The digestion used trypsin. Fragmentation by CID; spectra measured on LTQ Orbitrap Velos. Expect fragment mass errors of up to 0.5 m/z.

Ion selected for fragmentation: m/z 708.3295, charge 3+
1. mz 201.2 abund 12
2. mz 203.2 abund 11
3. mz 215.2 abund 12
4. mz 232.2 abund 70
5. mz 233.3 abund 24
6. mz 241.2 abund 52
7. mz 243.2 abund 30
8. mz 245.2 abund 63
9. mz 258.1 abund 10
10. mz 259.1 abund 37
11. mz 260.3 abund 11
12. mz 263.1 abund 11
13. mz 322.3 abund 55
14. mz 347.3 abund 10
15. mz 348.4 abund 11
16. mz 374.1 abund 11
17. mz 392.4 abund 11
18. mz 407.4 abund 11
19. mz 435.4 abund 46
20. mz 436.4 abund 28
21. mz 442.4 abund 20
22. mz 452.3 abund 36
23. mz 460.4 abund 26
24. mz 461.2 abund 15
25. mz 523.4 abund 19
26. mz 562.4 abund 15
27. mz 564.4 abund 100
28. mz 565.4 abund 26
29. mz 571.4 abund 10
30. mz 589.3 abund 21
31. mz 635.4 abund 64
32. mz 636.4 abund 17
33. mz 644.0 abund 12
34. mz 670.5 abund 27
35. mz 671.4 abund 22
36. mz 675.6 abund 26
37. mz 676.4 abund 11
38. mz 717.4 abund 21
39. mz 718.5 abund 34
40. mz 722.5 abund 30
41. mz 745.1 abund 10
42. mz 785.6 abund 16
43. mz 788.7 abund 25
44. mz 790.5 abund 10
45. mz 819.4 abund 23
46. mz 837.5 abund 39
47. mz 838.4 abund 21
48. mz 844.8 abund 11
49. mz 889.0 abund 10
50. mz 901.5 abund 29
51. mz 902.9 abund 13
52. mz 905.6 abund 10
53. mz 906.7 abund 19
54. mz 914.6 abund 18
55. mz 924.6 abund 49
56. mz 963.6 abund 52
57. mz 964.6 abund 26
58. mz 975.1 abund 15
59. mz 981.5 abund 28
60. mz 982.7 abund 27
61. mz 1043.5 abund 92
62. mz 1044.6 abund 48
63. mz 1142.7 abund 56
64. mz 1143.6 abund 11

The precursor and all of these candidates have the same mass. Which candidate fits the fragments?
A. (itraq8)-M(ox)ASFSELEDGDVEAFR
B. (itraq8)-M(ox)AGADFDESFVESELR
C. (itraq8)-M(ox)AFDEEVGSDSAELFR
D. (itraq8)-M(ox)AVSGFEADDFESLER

(C)

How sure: strong, 90%
Fragment annotation:
y2	322.3
y3	435.4
y4	564.4
y5	635.4
y6	722.5
y7	837.5
y8	924.6
y9	981.5
b1	452.3
b2	523.4
b4	785.6
b5	914.6
b6	1043.5
b7	1142.7
b9++	644.0
b11++	745.1
b14++	901.5
b15++	975.1
y4 13C	565.4
y5 13C	636.4
y7 13C	838.4
b6 13C	1044.6
b7 13C	1143.6